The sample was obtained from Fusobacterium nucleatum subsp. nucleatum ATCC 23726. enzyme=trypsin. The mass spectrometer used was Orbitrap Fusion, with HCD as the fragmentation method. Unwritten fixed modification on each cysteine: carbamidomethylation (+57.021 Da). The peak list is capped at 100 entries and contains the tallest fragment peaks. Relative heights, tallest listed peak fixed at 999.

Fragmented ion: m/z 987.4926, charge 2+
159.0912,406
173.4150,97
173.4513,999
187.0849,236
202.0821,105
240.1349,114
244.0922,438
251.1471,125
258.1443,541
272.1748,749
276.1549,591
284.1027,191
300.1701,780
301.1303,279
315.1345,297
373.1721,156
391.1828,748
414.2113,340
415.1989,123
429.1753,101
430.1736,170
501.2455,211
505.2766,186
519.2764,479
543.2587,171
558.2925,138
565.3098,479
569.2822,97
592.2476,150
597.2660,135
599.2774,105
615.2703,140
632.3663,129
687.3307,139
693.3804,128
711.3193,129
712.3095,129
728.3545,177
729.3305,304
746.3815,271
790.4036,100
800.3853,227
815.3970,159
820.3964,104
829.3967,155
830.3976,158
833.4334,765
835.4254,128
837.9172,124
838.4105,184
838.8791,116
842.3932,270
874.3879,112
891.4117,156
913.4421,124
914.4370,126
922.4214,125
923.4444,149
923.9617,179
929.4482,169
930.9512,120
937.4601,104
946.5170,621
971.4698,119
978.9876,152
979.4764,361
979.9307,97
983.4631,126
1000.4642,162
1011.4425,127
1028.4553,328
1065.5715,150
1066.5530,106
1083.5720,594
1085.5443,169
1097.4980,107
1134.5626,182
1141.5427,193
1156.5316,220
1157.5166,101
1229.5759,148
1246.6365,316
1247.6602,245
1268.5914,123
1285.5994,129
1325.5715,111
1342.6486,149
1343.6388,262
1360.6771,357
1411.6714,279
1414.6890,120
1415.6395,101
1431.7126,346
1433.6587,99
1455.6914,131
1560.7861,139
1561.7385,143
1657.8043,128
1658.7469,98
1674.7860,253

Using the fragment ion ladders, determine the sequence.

Precursor record: m/z 987.4926 | charge 2+ | neutral mass 1972.971 Da.

With water plus a proton (19.018) as the starting point, the y ladder from the C-terminus reads:
y2 276.1549: +257.1371 = possibly E + K, or R + T
y3 391.1828: +115.0279 = D
y4 519.2764: +128.0936 = K
y5 632.3663: +113.0899 = L/I
y7 833.4334: +201.0671 = possibly N + S
y8 946.5170: +113.0836 = L/I
y9 1083.5720: +137.0550 = H
y10 1246.6365: +163.0645 = Y
y11 1360.6771: +114.0406 = N
y12 1431.7126: +71.0355 = A
y14 1674.7860: +243.0734 = possibly D + Q, or E + N
Gap between the last y ion and the whole peptide (MH+): 299.19 = an unread stretch

b ladder as read from the N-terminus, with a proton (1.007) as the base:
b2 300.1701: +299.1628 = possibly L/I + W
b3 414.2113: +114.0412 = N
b4 543.2587: +129.0474 = E
b? 891.4117: +348.1530 = an unread stretch
b? 1028.4553: +137.0436 = H
b? 1141.5427: +113.0874 = L/I
b? 1455.6914: +314.1487 = possibly Q + W

These singly charged ions give only part of the sequence: <gap 299.1628>NEANYHL<gap 201.0671>LKD<gap 257.1371>. Mass does not tell L from I, so L stands for either.

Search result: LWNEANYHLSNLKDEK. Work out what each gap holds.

299.1628 = LW (calculated 299.163)
201.0671 = SN (calculated 201.075)
257.1371 = EK (calculated 257.138)
The peptide's calculated mass is 1972.964 Da.

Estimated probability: 99%
Fragment annotation:
- 159.09: imm. W
- 202.08: int. SN
- 244.09: int. NE
- 258.14: y2-H2O
- 272.17: a2
- 276.15: y2
- 300.17: b2
- 301.13: int. WN
- 373.17: y3-H2O
- 391.18: y3
- 414.21: b3
- 429.18: int. NEAN
- 430.17: int. WNE
- 501.25: int. YHLS
- 519.28: y4
- 543.26: b4
- 597.27: b5-NH3
- 632.37: y5
- 711.32: b6-NH3
- 728.35: b12^2
- 829.40: y14-NH3^2
- 833.43: y7
- 837.92: y14^2
- 874.39: b7-NH3
- 891.41: b7
- 914.44: b15^2
- 922.42: y15-NH3^2
- 930.95: y15^2
- 946.52: y8
- 978.99: precursor-NH3^2
- 1000.46: a8
- 1011.44: b8-NH3
- 1028.46: b8
- 1065.57: y9-H2O
- 1066.55: y9-NH3
- 1083.57: y9
- 1141.54: b9
- 1246.64: y10
- 1325.57: b11-NH3
- 1342.65: y11-H2O
- 1343.64: y11-NH3
- 1360.68: y11
- 1414.69: y12-NH3
- 1431.71: y12
- 1455.69: b12
- 1560.79: y13
- 1657.80: y14-NH3
- 1674.79: y14